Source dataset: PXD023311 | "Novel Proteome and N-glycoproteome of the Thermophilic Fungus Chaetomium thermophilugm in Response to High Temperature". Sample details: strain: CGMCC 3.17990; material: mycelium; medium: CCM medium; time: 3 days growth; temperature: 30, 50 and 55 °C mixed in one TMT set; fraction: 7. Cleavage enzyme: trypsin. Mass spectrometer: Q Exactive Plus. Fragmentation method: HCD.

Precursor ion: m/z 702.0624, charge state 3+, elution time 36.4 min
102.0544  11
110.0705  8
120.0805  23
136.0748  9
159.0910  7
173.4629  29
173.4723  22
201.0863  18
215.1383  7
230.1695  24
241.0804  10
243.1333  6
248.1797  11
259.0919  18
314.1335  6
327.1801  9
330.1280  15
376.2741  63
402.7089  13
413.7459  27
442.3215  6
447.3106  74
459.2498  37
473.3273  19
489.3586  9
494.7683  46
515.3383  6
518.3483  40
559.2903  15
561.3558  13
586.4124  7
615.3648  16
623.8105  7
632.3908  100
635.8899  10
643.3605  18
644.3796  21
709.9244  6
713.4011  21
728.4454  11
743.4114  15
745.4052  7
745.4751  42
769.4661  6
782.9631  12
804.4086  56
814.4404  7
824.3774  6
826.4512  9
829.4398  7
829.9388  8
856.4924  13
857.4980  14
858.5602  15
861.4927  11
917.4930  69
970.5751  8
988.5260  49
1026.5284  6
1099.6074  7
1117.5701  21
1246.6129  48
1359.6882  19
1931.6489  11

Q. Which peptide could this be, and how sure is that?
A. (tmt)-TIAEC(cam)LAEELINAAK(tmt) [confident, 99%]

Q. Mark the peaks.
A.
  632.3908 y4
  447.3106 y2
  917.4930 b6
  376.2741 y1
  804.4086 b5
  988.5260 b7
  1246.6129 b9
  745.4751 y5
  518.3483 y3
  230.1695 whole tag
  644.3796 b4
  1117.5701 b8
  1359.6882 b10
  201.0863 internal AE
  259.0919 internal EE
  615.3648 y4-NH3
  330.1280 internal AEE
  858.5602 y6
  728.4454 y5-NH3
  102.0544 imm. E
  241.0804 internal EE-H2O
  970.5751 y7-NH3
  1099.6074 y8-NH3
  215.1383 internal EL-CO
  243.1333 internal EL
  515.3383 b3

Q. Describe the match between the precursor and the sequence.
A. The error is +0.1 ppm relative to the theoretical m/z of 702.0623.

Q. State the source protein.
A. 40S ribosomal protein s5-like protein (CTHT_0015350, G0S1Z0, Chaetomium thermophilum), residues 176 to 190.